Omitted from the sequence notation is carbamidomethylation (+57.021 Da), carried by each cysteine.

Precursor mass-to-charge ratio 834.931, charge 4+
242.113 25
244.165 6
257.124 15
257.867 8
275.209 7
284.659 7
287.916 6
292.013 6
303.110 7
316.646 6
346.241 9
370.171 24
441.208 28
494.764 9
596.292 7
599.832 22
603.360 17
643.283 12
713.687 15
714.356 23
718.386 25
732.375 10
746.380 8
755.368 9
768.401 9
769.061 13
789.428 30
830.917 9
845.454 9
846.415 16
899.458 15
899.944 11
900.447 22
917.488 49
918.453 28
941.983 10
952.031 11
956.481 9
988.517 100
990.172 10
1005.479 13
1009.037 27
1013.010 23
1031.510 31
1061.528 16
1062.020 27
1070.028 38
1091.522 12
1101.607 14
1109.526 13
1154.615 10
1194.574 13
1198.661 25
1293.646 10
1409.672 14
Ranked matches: {"[Acetyl]-AQQAADKYLYVDKNFINNPLAQADWAAKK": 0.99}
Chemical formula: C152H230N40O45; Monoisotopic mass: 3335.6939 Da; Neutral mass: 3335.695 Da; Order not fixed by the main ion series: A1-Q2, A5-K7, Y8-L9, D12-F15, I16-N17, W25-A26
Ions assigned:
m/z 275.209: y2 +KK
m/z 346.241: y3 +A
m/z 603.360: y5 +WA
m/z 718.386: y6 +D
m/z 789.428: y7 +A
m/z 917.488: y8 +Q
m/z 988.517: y9 +A
m/z 494.764: y9++
m/z 1101.607: y10 +L
m/z 1198.661: y11 +P
m/z 599.832: y11++
m/z 242.113: b2 +[Acetyl]-AQ
m/z 370.171: b3 +Q
m/z 441.208: b4 +A
m/z 755.368: b7 +ADK
m/z 1031.510: b9 +YL
m/z 1194.574: b10 +Y
m/z 1293.646: b11 +V
m/z 899.458: b15++
m/z 1013.010: b17++ +IN
m/z 1070.028: b18++ +N
m/z 713.687: b18+++
m/z 900.447: y8-NH3
m/z 1061.528: b18-NH3++
m/z 257.124: int(QQ)
m/z 1062.020: b18-NH3++ isotope

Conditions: Species listed for the study: Homo sapiens and Mus musculus. The digest was prepared with trypsin. Instrument = Q Exactive.